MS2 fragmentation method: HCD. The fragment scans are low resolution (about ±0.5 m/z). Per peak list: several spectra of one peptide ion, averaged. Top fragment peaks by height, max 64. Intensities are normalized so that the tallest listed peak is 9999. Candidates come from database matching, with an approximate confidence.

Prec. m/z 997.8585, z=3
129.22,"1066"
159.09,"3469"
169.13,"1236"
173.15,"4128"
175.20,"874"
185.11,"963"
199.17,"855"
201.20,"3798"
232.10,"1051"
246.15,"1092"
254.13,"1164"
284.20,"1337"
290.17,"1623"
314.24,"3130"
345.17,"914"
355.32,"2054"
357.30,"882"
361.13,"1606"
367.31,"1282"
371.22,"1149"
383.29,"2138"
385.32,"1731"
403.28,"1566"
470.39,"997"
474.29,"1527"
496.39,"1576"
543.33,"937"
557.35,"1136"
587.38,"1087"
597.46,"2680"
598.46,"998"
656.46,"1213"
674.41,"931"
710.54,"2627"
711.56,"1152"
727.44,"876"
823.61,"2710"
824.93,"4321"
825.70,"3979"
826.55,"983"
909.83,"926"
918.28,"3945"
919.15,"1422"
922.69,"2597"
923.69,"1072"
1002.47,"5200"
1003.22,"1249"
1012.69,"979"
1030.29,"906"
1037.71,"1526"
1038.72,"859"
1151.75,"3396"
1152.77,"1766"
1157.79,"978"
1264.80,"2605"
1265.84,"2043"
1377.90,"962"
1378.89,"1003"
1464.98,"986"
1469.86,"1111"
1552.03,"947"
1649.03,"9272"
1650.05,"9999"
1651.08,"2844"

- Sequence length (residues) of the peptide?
  A total of 27 residues.

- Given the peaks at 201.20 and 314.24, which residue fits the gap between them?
  The two peaks differ by 113.04; this matches leucine or isoleucine (L/I), residue mass 113.08.

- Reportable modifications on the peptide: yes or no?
  Yep: carbamidomethylation on C5.

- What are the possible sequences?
  SIIAC[Carbamidomethyl]ELSDPAWPSSLLNDVLLTLHAR, probability 0.99

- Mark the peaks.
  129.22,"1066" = ?
159.09,"3469" = immonium W
169.13,"1236" = ?
173.15,"4128" = a2
175.20,"874" = y1
185.11,"963" = ?
199.17,"855" = ?
201.20,"3798" = b2
232.10,"1051" = ?
246.15,"1092" = y2
254.13,"1164" = ?
284.20,"1337" = ?
290.17,"1623" = ?
314.24,"3130" = b3
345.17,"914" = ?
355.32,"2054" = ?
357.30,"882" = a4
361.13,"1606" = ?
367.31,"1282" = b4-H2O
371.22,"1149" = ?
383.29,"2138" = y3
385.32,"1731" = b4
403.28,"1566" = ?
470.39,"997" = ?
474.29,"1527" = ?
496.39,"1576" = y4
543.33,"937" = ?
557.35,"1136" = ?
587.38,"1087" = ?
597.46,"2680" = y5
598.46,"998" = y5 isotope
656.46,"1213" = b6-H2O
674.41,"931" = b6
710.54,"2627" = y6
711.56,"1152" = y6 isotope
727.44,"876" = ?
823.61,"2710" = y7
824.93,"4321" = y15++
825.70,"3979" = ?
826.55,"983" = ?
909.83,"926" = ?
918.28,"3945" = y16++
919.15,"1422" = ?
922.69,"2597" = y8
923.69,"1072" = y8 isotope
1002.47,"5200" = y18++
1003.22,"1249" = ?
1012.69,"979" = ?
1030.29,"906" = ?
1037.71,"1526" = y9
1038.72,"859" = y9 isotope
1151.75,"3396" = y10
1152.77,"1766" = y10 isotope
1157.79,"978" = ?
1264.80,"2605" = y11
1265.84,"2043" = y11 isotope
1377.90,"962" = y12
1378.89,"1003" = y12 isotope
1464.98,"986" = y13
1469.86,"1111" = ?
1552.03,"947" = y14
1649.03,"9272" = y15
1650.05,"9999" = y15 isotope
1651.08,"2844" = ?

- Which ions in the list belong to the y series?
  y1, y2, y3, y4, y5, y6, y7, y8, y9, y10, y11, y12, y13, y14, y15, y16 and y18.